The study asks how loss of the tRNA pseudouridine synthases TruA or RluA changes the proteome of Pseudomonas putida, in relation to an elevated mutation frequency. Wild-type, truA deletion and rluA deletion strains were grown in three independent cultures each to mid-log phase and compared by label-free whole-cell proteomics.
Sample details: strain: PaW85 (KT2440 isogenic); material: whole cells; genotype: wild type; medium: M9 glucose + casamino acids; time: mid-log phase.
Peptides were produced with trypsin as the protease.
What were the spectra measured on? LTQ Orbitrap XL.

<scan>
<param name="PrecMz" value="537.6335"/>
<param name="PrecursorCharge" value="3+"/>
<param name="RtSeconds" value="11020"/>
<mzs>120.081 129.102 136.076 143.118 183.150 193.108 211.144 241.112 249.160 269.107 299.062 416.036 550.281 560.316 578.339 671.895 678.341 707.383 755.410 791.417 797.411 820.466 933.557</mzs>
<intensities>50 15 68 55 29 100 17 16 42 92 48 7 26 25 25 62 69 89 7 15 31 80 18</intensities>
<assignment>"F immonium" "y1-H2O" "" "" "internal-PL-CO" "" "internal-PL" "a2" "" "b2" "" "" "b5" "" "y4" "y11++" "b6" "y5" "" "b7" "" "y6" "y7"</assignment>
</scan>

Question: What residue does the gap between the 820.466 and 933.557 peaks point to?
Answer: With a residue mass of 113.084, leucine or isoleucine (L/I) matches the gap of 113.091.

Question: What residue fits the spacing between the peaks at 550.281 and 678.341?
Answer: The residue mass of glutamine (Q) is 128.059, which matches the gap of 128.060.

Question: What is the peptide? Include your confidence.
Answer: HMPLAQLLEQFRK, almost certain

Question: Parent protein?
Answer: Metal ion transporter (PP_5322, Q88C61), residues 312 to 324.